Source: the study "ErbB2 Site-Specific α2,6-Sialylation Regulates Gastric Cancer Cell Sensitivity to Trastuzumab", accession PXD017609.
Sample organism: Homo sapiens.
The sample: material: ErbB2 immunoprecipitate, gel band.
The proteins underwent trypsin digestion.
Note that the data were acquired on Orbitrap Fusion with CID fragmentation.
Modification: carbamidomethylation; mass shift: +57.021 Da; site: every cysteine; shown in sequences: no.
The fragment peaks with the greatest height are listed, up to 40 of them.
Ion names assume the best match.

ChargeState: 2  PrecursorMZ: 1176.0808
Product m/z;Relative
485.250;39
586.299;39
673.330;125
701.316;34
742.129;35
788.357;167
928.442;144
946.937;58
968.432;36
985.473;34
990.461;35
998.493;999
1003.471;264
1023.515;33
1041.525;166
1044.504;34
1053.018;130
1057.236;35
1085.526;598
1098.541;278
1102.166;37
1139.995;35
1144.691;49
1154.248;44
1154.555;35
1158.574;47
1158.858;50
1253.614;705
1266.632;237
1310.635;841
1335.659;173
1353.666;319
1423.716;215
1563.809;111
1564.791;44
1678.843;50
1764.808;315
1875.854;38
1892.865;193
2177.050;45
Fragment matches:
m/z 485.250: y3 +FYR
m/z 586.299: y4 +T
m/z 673.330: y5 +S
m/z 788.357: y6 +D
m/z 998.493: y8 +PL
m/z 1085.526: y9 +S
m/z 1253.614: y11 +PA
m/z 1310.635: y12 +G
m/z 1423.716: y13 +L
m/z 1764.808: y16 +N(-nh3)ED
m/z 1892.865: y17 +Q
m/z 946.937: y17^2
m/z 1003.471: y18^2 +I
m/z 1053.018: y19^2 +V
m/z 928.442: b8
m/z 1041.525: b9 +L
m/z 1098.541: b10 +G
m/z 1266.632: b12 +PA
m/z 1353.666: b13 +S
m/z 1563.809: b15 +PL
m/z 1678.843: b16 +D
m/z 2177.050: b20
m/z 1875.854: y17-NH3
m/z 1044.504: y19-NH3^2
m/z 1023.515: b9-H2O
m/z 1335.659: b13-H2O
Rank 1: FVVIQN(-nh3)EDLGPASPLDSTFYR
How sure: 0.70
Alternative assignments: none found
Measured neutral mass: 2350.147 Da